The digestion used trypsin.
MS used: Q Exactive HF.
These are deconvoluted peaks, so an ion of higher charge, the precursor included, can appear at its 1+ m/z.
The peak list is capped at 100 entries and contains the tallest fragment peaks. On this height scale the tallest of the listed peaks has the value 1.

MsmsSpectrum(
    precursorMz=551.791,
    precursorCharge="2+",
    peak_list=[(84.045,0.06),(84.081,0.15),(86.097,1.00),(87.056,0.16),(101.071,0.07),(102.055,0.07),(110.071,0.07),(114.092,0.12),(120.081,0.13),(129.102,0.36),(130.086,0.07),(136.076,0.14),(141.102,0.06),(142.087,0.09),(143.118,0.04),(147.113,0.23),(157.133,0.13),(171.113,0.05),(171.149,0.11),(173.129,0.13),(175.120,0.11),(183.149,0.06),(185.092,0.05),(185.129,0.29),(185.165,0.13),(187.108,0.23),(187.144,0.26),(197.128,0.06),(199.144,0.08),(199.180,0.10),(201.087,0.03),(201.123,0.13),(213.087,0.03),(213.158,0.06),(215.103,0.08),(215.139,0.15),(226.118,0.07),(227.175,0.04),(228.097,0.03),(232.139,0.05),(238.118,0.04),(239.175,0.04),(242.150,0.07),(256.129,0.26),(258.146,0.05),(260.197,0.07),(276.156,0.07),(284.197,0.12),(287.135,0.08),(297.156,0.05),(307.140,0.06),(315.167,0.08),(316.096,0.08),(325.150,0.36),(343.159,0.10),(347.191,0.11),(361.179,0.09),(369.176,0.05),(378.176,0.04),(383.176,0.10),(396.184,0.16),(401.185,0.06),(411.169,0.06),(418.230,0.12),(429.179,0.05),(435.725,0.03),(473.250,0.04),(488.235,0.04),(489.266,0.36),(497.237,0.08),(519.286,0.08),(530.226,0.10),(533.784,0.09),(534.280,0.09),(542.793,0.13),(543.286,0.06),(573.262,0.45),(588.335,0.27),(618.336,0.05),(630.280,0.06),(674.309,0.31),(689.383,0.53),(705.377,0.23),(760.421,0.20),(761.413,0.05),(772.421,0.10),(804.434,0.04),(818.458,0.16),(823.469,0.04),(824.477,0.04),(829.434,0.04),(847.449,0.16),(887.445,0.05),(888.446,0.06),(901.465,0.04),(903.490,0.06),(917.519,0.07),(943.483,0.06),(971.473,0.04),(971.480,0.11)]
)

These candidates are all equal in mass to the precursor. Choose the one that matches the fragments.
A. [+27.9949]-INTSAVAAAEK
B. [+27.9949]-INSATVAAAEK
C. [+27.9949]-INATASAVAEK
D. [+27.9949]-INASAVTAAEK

Option B. Matches among the b and y ions: 9 for A, 12 for B, 6 for C and 10 for D.

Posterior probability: 0.90
Interpreted peaks: {"y1": 147.113, "y2": 276.156, "y3": 347.191, "y4": 418.230, "y5": 489.266, "y6": 588.335, "y7": 689.383, "y8": 760.421, "y9": 847.449, "b1": 142.087, "b2": 256.129, "b3": 343.159, "y1-H2O": 129.102, "y1-NH3": 130.086, "y2-H2O": 258.146, "y9-H2O": 829.434, "y10-H2O": 943.483, "b2-H2O": 238.118, "b3-H2O": 325.150, "b4-H2O": 396.184, "b5-H2O": 497.237, "a1": 114.092, "a3": 315.167, "p-H2O^2": 542.793, "int VAA": 242.150, "imm E-H2O": 84.045, "imm K-NH3": 84.081, "imm L/I": 86.097, "imm N": 87.056, "imm E": 102.055}